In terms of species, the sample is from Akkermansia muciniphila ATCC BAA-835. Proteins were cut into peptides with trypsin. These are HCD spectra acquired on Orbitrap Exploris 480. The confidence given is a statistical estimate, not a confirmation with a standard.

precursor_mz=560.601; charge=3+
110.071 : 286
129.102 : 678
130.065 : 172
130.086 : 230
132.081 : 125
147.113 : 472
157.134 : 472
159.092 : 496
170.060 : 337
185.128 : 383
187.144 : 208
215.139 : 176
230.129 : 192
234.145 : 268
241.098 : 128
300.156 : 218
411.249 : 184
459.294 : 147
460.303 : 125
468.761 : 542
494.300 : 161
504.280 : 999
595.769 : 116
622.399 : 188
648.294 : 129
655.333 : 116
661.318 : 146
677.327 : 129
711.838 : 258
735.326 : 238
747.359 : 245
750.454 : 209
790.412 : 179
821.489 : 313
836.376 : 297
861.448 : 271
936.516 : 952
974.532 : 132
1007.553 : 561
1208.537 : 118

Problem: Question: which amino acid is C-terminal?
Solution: K, lysine.

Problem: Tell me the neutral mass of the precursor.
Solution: In daltons, 1678.781, from (m/z − 1.00728) × 3.

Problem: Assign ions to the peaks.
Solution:
mz,ion
147.113,y1
234.145,y2
648.294,y6
735.326,y7
836.376,y8
1208.537,y11
661.318,y12^2
711.838,y13^2
747.359,y14^2
129.102,y1-H2O
130.086,y1-NH3
595.769,y11-H2O^2
230.129,a2
159.092,imm(W)

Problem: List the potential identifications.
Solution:
  WATIEDKTSGQNDSK [very high, 99%]
Probably mixed in: IADAQKYALK/2 at m/z 560.82, with b2 185.128, b3 300.156, y4 494.300, y6 750.454, b7 790.412, y7 821.489, b8 861.448, y8 936.516, b9 974.532, y9 1007.553